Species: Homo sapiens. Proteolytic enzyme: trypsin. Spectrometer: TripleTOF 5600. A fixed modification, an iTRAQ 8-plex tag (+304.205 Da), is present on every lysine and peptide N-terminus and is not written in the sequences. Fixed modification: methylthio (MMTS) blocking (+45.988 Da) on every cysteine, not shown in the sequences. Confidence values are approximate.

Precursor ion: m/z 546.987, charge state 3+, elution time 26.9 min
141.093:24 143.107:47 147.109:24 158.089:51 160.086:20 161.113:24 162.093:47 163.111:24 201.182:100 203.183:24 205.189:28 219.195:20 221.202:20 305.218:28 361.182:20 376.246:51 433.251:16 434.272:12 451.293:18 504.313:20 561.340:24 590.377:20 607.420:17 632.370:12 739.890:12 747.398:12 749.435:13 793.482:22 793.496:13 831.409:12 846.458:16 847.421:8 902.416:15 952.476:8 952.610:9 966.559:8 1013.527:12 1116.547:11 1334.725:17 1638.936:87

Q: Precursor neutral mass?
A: In daltons, 1637.939, from (m/z − 1.00728) × 3.

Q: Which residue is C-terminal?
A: K (lysine).

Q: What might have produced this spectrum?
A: AGAGLGDGERK 0.95

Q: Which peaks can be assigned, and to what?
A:
607.42: y2
793.48: y4
376.25: b1
504.31: b3
561.34: b4
846.46: b7
1638.94: parent

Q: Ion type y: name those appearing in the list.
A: y2 and y4.

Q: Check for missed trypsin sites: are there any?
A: n = 1; after R10.